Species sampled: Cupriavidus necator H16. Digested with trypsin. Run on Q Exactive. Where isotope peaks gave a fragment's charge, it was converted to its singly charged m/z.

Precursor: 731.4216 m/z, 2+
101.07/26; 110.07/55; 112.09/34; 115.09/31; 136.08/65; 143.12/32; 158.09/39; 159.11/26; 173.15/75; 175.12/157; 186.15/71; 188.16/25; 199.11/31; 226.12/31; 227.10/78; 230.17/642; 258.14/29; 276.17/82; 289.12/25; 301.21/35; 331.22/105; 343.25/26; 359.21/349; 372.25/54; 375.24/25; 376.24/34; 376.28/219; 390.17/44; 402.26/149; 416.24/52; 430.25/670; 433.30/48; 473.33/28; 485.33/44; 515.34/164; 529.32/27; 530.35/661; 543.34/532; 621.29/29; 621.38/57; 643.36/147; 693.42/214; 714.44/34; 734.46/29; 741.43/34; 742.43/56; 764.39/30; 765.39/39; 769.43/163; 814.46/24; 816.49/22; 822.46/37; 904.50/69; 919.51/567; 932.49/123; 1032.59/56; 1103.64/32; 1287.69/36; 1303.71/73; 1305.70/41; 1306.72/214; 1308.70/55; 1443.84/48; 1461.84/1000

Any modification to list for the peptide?
Affirmative: a TMT 6/10/11-plex tag on the N-terminus and a TMT 6/10/11-plex tag on K9.

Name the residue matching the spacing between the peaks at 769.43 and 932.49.
That is a gap of 163.06, so it matches tyrosine (Y) (residue mass 163.06).

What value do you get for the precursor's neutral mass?
Result 1460.829 Da; calc: (m/z − 1.00728) × 2.

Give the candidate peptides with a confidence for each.
[TMT6plex]-EALPEYPGK[TMT6plex]
Posterior probability: 0.99

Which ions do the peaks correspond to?
136.08: immonium Y | 199.11: int. PE-CO | 227.10: int. PE | 230.17: cleaved tag | 331.22: a1 | 359.21: b1 | 376.28: y1 | 390.17: int. PEY | 402.26: a2 | 430.25: b2 | 433.30: y2 | 515.34: a3 | 530.35: y3 | 543.34: b3 | 693.42: y4 | 741.43: a5 | 769.43: b5 | 822.46: y5 | 904.50: a6 | 919.51: y6 | 932.49: b6 | 1032.59: y7 | 1103.64: y8 | 1461.84: parent

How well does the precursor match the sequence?
m/z calculated: 731.4213. Resulting error: +0.4 ppm.